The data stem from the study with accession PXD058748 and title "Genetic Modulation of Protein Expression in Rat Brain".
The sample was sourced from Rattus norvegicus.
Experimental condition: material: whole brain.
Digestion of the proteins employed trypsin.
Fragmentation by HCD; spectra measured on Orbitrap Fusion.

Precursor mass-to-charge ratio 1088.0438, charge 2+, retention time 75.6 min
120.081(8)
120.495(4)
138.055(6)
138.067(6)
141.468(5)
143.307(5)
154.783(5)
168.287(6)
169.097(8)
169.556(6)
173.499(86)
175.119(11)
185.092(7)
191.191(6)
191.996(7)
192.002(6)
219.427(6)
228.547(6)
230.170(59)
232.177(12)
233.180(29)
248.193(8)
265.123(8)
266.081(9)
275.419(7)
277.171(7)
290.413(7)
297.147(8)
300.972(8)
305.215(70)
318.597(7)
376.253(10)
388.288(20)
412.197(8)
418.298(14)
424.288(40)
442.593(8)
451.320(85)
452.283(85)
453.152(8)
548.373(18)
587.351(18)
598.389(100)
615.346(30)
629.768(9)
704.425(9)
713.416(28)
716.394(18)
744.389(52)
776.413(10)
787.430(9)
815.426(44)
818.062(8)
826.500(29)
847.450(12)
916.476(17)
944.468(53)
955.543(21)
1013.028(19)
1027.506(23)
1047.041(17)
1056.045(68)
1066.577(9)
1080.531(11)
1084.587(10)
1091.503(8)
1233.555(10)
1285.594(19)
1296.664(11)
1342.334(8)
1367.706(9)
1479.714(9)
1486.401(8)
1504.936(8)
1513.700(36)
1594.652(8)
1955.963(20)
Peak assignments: {"y1": 451.32, "y2": 598.39, "y3": 713.42, "y4": 826.50, "y5": 955.54, "y6": 1084.59, "b1": 452.28, "b2": 615.35, "b3": 744.39, "b4": 815.43, "b5": 944.47, "b6": 1091.50, "y6-18": 1066.58, "y8-64": 1296.66, "y9-64": 1367.71, "b6-64": 1027.51, "b8-64": 1285.59, "b10-64": 1513.70, "a1": 424.29, "a2": 587.35, "a3": 716.39, "a4": 787.43, "a5": 916.48, "precursor-64^2": 1056.05, "imm F": 120.08, "intact tag": 305.22}
Hits: {"[TMTpro]-FYEAEM[Oxidation]EELDFK[TMTpro]": "99%"}
Modified residues: a TMTpro tag on the N-terminus, oxidation on M6 and a TMTpro tag on K12 | Elemental formula: C87[13C]14H149N15[15N]4O31S | Calculated monoisotopic mass: 2174.0739 Da | Precursor mass error: -0.4 ppm | Matched intensity: 60% | Precursor neutral mass: 2174.073 Da | Order taken from the database: none